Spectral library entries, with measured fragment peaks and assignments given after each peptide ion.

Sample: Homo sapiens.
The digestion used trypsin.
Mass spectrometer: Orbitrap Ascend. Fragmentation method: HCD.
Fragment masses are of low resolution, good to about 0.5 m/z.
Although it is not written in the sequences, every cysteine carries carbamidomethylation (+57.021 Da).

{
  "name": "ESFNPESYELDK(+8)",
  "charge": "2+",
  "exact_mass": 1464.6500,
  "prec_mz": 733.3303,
  "msms": [[136.08, 5, "immonium Y"], [137.13, 6, "y1-H2O"], [155.08, 7, "y1"], [171.04, 5], [183.10, 9], [189.11, 5, "a2"], [199.10, 12, "b2-H2O"], [201.10, 17], [207.11, 5], [217.11, 12, "b2"], [227.00, 6], [234.06, 5], [262.08, 13], [268.12, 6], [270.15, 11, "y2"], [296.12, 6], [300.17, 5], [314.25, 6], [346.15, 8, "b3-H2O"], [350.11, 6], [364.05, 5, "b3"], [383.19, 7, "y3"], [413.19, 11], [415.13, 14], [433.20, 5], [460.18, 9, "b4-H2O"], [478.22, 5, "b4"], [479.16, 5], [485.90, 7], [494.61, 27, "y8^2"], [512.29, 9, "y4"], [532.28, 13], [534.68, 8], [550.45, 5], [576.38, 5], [578.19, 6], [606.22, 8], [607.28, 5], [647.34, 12], [675.38, 7, "y5"], [689.37, 6], [715.44, 7], [719.52, 9], [755.55, 9], [758.35, 11], [762.42, 27, "y6"], [775.44, 19], [834.40, 10], [873.48, 6, "y7-H2O"], [888.56, 17], [889.58, 5], [891.40, 10, "y7"], [952.58, 5], [957.52, 13], [962.58, 5], [987.64, 5], [988.48, 100, "y8"], [1035.56, 7], [1067.57, 5], [1068.70, 14], [1069.63, 10], [1102.56, 15, "y9"], [1237.62, 15], [1249.65, 7, "y10"]]
}
Certainty: secure, 99%

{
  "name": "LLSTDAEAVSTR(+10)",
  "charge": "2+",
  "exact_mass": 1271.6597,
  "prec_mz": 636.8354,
  "msms": [[129.13, 21], [136.14, 10], [143.11, 14], [147.02, 11], [169.09, 13], [172.93, 9], [182.10, 7], [185.10, 15, "y1"], [199.14, 44, "a2"], [212.07, 9], [214.17, 20], [226.15, 9], [227.08, 15, "b2"], [242.08, 8], [244.10, 37], [271.99, 10], [342.18, 19], [355.15, 10], [356.16, 10], [373.20, 20, "y3"], [425.00, 8], [456.04, 8], [470.08, 9], [472.05, 9], [493.19, 8], [502.04, 18], [505.53, 8], [510.39, 14], [515.27, 25], [516.07, 8], [523.92, 8, "y10^2"], [525.08, 8], [543.38, 29, "y5"], [544.32, 8, "y5 isotope"], [562.39, 10], [605.36, 8], [627.65, 14], [628.39, 20], [654.20, 8], [661.51, 11], [665.26, 8], [672.50, 8, "y6"], [699.61, 18], [701.58, 10], [741.41, 9], [743.52, 27, "y7"], [761.00, 9], [776.51, 8], [789.29, 8], [806.20, 21], [807.08, 24], [812.33, 10], [814.55, 12], [817.43, 15], [858.43, 28, "y8"], [932.44, 13], [959.51, 20, "y9"], [995.42, 8], [1000.59, 14], [1003.59, 18], [1010.47, 10], [1031.55, 8], [1046.58, 100, "y10"], [1159.46, 11]]
}
Certainty: secure, 99%

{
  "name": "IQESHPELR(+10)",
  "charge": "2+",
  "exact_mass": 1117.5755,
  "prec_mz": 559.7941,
  "msms": [[129.11, 7], [131.12, 13], [143.05, 5], [157.07, 5], [173.08, 5], [185.13, 17, "y1"], [197.16, 5], [198.99, 4], [208.06, 6], [215.07, 5], [225.06, 14, "b2-NH3"], [227.13, 5], [242.08, 23, "b2"], [298.15, 28, "y2"], [327.06, 5], [331.17, 5, "y5^2"], [335.98, 4], [353.26, 5, "b3-H2O"], [354.17, 5], [371.15, 8, "b3"], [374.86, 5], [427.22, 6, "y3"], [430.16, 6], [437.32, 6], [439.20, 11, "y7^2"], [465.20, 7], [477.15, 5], [485.42, 19], [487.87, 6], [493.27, 6], [494.47, 65, "y8-H2O^2"], [495.28, 5], [503.25, 18, "y8^2"], [506.27, 13, "y4-H2O"], [507.39, 10], [510.15, 5], [514.35, 7], [522.46, 4], [524.27, 69, "y4"], [542.31, 21], [550.82, 22, "precursor-H2O^2"], [567.33, 12], [643.33, 5, "y5-H2O"], [661.35, 23, "y5"], [723.45, 5], [730.52, 7], [737.33, 4], [747.35, 8], [748.46, 49, "y6"], [805.47, 5], [816.69, 5], [821.36, 7, "b7"], [829.47, 7], [844.49, 5], [858.44, 5], [859.50, 12, "y7-H2O"], [876.59, 8], [877.46, 100, "y7"], [878.21, 7], [906.59, 5], [918.51, 5], [934.46, 4, "b8"], [988.48, 6, "y8-NH3"], [1005.56, 18, "y8"]]
}
Certainty: secure, 99%

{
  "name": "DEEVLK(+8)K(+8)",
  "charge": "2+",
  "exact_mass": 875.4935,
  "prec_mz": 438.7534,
  "msms": [[110.07, 10], [127.19, 9], [129.05, 16], [130.07, 7], [136.08, 7], [137.10, 100, "y1-H2O"], [147.07, 7], [155.11, 33, "y1"], [173.18, 10], [181.05, 20], [185.14, 10], [193.05, 26], [197.16, 9], [199.05, 10], [200.06, 8], [201.07, 9], [212.10, 9], [216.15, 7], [217.12, 59, "a2"], [218.13, 7], [229.17, 8], [234.10, 16], [244.97, 27, "b2"], [250.23, 19], [252.08, 8], [268.16, 7], [269.07, 9], [273.18, 7, "y2-H2O"], [291.23, 18, "y2"], [294.22, 10], [306.18, 8], [307.97, 7], [330.27, 10], [336.11, 9], [349.25, 9], [352.81, 10], [354.56, 9], [355.19, 10], [363.45, 15], [368.16, 8], [372.20, 25], [374.13, 18, "b3"], [377.37, 10], [381.27, 10, "y6^2"], [386.16, 18], [404.28, 24, "y3"], [406.07, 7], [420.62, 7], [421.30, 18], [429.96, 28, "precursor-H2O^2"], [474.25, 11], [475.34, 9], [503.42, 23, "y4"], [509.27, 71], [562.38, 12], [589.21, 10], [608.38, 19], [614.41, 16, "y5-H2O"], [625.41, 10], [632.48, 48, "y5"], [676.30, 7], [722.37, 18, "b6"], [723.38, 12], [740.49, 14]]
}
Certainty: secure, 99%